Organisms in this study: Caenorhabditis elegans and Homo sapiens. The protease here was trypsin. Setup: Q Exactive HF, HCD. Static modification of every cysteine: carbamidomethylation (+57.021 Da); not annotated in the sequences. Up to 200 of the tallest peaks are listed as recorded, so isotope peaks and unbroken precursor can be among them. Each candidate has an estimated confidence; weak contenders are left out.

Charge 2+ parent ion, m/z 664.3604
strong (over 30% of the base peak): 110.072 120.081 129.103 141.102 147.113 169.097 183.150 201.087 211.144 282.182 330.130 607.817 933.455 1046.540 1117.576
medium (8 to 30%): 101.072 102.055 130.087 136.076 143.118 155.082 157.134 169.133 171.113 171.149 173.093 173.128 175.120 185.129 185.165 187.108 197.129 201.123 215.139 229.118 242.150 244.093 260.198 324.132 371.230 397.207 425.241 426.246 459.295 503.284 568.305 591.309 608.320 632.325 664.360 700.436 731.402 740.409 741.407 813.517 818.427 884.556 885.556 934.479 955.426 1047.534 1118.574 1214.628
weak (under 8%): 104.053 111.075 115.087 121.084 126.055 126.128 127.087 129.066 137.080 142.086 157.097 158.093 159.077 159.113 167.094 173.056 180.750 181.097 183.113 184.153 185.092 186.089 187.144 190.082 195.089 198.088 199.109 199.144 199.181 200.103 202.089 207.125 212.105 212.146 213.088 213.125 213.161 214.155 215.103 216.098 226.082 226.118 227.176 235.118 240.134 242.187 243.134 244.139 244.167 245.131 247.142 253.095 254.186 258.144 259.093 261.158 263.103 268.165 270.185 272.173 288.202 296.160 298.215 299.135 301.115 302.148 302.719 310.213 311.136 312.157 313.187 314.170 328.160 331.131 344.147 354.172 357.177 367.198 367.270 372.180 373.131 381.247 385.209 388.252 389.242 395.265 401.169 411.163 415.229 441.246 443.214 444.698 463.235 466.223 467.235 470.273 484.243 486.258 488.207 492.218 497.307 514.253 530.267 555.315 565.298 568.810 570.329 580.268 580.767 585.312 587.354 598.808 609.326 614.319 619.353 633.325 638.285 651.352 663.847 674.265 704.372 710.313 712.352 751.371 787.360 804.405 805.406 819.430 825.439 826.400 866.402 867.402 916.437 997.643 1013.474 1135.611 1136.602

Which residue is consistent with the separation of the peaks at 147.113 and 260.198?
Here the gap is 113.085, a match for leucine or isoleucine (L/I) with its residue mass of 113.084.

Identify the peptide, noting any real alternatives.
1. IPALDSVENELK | very strong, 99%

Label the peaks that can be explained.
- 183.15: a(2)
- 1117.58: y(10)
- 1046.54: y(9)
- 211.14: b(2)
- 607.82: y(11)++
- 129.10: y(1)-H2O
- 282.18: b(3)
- 147.11: y(1)
- 933.46: y(8)
- 130.09: y(1)-NH3
- 397.21: internal PALD
- 818.43: y(7)
- 260.20: y(2)
- 102.06: Imm-E
- 503.28: y(4)
- 632.33: y(5)
- 1047.53: y(9) 13C
- 664.36: precursor++
- 731.40: y(6)
- 608.32: y(11)++ 13C
- 1214.63: y(11)
- 1118.57: y(10) 13C
- 371.23: y(3)-H2O
- 367.27: a(4)
- 486.26: y(4)-NH3
- 819.43: y(7) 13C
- 242.19: y(2)-H2O
- 598.81: y(11)-H2O++
- 395.27: b(4)
- 614.32: y(5)-H2O
- 184.15: a(2) 13C
- 212.15: b(2) 13C
- 389.24: y(3)
- 484.24: internal PALDS
- 825.44: b(8)
- 633.33: y(5) 13C
- 254.19: a(3)
- 467.24: y(8)++
- 357.18: internal NEL

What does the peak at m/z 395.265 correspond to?
m/z 395.265 is labelled b(4), which refers to the first 4 residues (IPAL), charge 1+.

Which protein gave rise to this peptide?
ALG-1 INteracting protein (ain-1, Q17740, Caenorhabditis elegans), residues 548 to 559.

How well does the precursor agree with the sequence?
By calculation the m/z is 664.3588, which means an error of +2.4 ppm.

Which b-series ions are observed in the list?
b2, b3, b4 and b8.